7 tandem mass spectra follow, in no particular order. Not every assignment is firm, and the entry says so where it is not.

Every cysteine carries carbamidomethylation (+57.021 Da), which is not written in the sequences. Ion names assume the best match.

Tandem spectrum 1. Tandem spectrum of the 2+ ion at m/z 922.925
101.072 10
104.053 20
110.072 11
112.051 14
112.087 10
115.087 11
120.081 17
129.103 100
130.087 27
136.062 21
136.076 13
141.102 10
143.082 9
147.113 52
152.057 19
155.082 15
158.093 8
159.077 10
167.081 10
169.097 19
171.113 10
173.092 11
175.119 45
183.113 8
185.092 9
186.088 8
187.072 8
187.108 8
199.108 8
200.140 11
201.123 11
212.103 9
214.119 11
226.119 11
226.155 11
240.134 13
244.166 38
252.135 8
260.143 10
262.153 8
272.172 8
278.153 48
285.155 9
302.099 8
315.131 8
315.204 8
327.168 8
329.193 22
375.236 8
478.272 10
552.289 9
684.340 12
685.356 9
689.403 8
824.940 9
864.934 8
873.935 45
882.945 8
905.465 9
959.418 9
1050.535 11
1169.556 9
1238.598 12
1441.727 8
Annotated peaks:
  147.113 y1
  278.153 y2
  478.272 y4
  173.092 b2
  329.193 b3
  129.103 y1-18
  130.087 y1-17
  260.143 y2-18
  155.082 b2-18
  552.289 b6-98
  873.935 precursor-98^2
  101.072 immonium Q
  104.053 immonium M
  112.087 immonium R-17
Best candidate: TARPGS(ph)GQGMVSSASIMK (possible, 50%); or TARPGSGQGMVS(ph)SASIMK (unlikely, 25%); or TARPGSGQGMVSS(ph)ASIMK (unlikely, 10%)
Too few site-determining ions to place the modification firmly.
Protein: Exocyst complex protein exo70 (exo70, Q6MFS1)

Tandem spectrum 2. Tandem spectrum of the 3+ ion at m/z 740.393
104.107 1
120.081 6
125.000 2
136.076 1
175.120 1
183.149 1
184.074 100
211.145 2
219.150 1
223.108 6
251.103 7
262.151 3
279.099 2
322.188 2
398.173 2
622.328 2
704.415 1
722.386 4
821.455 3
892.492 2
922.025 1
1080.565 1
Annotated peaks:
  175.120 y1
  322.188 y2
  722.386 y6
  821.455 y7
  892.492 y8
  1080.565 y10
  251.103 b2
  398.173 b3
  223.108 a2
  120.081 immonium F
  136.076 immonium Y
Best candidate: SYFVFTPLLASTAVGTLEFR (probable, 90%)
Mods: none; Chemical formula: C106H159N23O29; Protein: Pyridine nucleotide-disulfide oxidoreductase (ndi-1, Q7RXQ5)

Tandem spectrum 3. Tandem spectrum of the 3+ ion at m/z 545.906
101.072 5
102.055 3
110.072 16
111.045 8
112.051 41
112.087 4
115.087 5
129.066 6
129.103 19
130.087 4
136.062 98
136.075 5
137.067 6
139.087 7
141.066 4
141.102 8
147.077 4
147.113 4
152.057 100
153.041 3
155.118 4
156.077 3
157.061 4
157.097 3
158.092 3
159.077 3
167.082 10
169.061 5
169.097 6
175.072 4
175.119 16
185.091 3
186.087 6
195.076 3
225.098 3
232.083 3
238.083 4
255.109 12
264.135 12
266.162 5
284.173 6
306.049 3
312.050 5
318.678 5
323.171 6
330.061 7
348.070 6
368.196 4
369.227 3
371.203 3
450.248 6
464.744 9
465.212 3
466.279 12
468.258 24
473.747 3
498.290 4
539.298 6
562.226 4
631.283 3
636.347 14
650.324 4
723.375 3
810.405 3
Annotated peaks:
  147.113 y1
  284.173 y2
  371.203 y3
  468.258 y4
  539.298 y5
  636.347 y6
  318.678 y6^2
  723.375 y7
  810.405 y8
  186.087 b2
  129.103 y1-18
  130.087 y1-17
  266.162 y2-18
  450.248 y4-18
  169.061 b2-17
  255.109 b3-98
  368.196 b4-98
  158.092 a2
  110.072 immonium H
Best candidate: ANS(ph)ISDGTSSPAPSHK (likely, 65%); or ANSIS(ph)DGTSSPAPSHK (unlikely, 20%); or ANSISDGT(ph)SSPAPSHK (unlikely, 10%)
Too few site-determining ions to place the modification firmly.
Protein: Adenylate cyclase (cr-1, Q01631)

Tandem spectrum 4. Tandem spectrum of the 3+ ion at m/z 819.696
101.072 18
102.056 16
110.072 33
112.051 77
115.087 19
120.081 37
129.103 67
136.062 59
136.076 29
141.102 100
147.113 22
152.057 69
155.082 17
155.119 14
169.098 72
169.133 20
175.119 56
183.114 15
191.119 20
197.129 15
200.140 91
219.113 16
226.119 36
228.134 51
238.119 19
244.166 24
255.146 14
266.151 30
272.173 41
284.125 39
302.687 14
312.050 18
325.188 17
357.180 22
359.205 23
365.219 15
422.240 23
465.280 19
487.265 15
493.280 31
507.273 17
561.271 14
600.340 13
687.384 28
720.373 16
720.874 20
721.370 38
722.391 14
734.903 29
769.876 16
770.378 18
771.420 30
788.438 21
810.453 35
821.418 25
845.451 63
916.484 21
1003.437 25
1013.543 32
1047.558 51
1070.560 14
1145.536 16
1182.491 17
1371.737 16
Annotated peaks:
  175.119 y1
  272.173 y2
  359.205 y3
  487.265 y4
  600.340 y5
  687.384 y6
  788.438 y7
  845.451 y8
  916.484 y9
  1013.543 y10
  507.273 y10^2
  1070.560 y11
  255.146 y2-17
  101.072 immonium Q
  102.056 immonium E
Best candidate: KS(ph)PSQES(ph)LPADSGPAGTSLQSPR (possible, 40%); or KSPS(ph)QES(ph)LPADSGPAGTSLQSPR (unlikely, 25%); or KSPSQES(ph)LPADS(ph)GPAGTSLQSPR (unlikely, 15%); or KS(ph)PS(ph)QESLPADSGPAGTSLQSPR (unlikely, 10%)
Too few site-determining ions to place the modification firmly.
Protein: Leucine-rich repeat-containing protein 40 (NCU05545, Q7S718)

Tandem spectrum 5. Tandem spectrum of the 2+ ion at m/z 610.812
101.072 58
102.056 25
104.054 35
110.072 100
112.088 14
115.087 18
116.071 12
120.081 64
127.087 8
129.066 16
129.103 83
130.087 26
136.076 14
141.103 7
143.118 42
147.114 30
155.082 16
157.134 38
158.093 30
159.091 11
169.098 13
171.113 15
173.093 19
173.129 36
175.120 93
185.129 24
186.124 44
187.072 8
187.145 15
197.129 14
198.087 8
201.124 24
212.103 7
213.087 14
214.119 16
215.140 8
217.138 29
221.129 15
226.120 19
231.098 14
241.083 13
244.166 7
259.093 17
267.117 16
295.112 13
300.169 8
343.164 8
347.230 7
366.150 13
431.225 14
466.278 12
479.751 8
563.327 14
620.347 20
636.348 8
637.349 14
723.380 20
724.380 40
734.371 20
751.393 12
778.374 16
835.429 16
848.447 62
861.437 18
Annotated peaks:
  175.120 y1
  466.278 y4
  563.327 y5
  620.347 y6
  751.393 y7
  848.447 y8
  158.093 y1-17
  734.371 y7-17
  217.138 a2
  101.072 immonium Q
  104.054 immonium M
  112.088 immonium R-17
Best candidate: MLQPMGPPPPR (probable, 90%)
Mods: none; Chemical formula: C54H89N15O13S2; Protein: Splicing factor subunit (NCU02000, Q7SFN1)

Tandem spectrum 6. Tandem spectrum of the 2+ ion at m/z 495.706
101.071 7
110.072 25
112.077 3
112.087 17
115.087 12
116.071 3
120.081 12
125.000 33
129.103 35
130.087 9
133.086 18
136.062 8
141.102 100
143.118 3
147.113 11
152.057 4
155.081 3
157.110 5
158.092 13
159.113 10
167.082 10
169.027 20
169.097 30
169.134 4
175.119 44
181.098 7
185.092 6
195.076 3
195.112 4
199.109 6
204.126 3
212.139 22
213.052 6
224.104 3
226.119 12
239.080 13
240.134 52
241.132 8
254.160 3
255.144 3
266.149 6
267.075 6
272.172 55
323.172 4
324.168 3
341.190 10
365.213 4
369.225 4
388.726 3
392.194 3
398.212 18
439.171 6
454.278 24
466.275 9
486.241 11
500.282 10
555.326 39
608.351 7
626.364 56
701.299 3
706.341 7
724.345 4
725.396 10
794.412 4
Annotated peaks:
  175.119 y1
  272.172 y2
  439.171 y3
  724.345 y6
  267.075 b2
  157.110 y1-18
  158.092 y1-17
  254.160 y2-18
  255.144 y2-17
  341.190 y3-98
  454.278 y4-98
  555.326 y5-98
  626.364 y6-98
  169.097 b2-98
  240.134 b3-98
  239.080 a2
  112.087 immonium R-17
Best candidate: S(ph)VATLS(ph)PR (confident, 99%)
Mods: phosphorylation on S1 and phosphorylation on S6; Chemical formula: C35H65N11O18P2; Protein: Uncharacterized protein (NCU07192, Q1K5V2)

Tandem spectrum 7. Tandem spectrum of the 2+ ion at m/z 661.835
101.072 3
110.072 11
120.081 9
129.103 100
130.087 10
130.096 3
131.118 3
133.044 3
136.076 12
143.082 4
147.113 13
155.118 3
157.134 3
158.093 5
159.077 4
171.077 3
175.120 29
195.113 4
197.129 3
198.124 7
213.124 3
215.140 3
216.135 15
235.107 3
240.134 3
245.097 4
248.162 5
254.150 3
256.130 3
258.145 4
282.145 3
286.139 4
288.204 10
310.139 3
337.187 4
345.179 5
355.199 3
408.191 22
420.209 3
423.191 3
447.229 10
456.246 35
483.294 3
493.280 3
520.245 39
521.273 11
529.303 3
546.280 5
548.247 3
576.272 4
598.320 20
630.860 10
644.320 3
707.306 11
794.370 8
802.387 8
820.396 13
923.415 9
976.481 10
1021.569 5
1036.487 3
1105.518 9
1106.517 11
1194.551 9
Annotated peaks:
  147.113 y1
  248.162 y2
  408.191 y3
  521.273 y4
  794.370 y7
  923.415 y8
  1036.487 y9
  1194.551 y11
  216.135 b2
  529.303 b5
  802.387 b8
  129.103 y1-18
  130.087 y1-17
  198.124 b2-18
  133.044 immonium C(cam)
Best candidate: KSALEGTDICTK (confident, 99%)
Mods: only the fixed ones; Chemical formula: C54H95N15O21S; Protein: alpha-amylase (gh13-1, Q7S4K0)

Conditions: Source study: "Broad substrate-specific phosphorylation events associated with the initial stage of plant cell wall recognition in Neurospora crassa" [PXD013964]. The biological material was derived from Neurospora crassa. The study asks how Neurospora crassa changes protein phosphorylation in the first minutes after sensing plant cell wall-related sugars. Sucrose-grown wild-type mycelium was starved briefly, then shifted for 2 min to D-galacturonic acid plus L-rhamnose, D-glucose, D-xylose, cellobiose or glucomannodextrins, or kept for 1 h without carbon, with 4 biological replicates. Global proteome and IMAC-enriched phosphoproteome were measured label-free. Proteins were digested with trypsin. MS instrument: Q Exactive.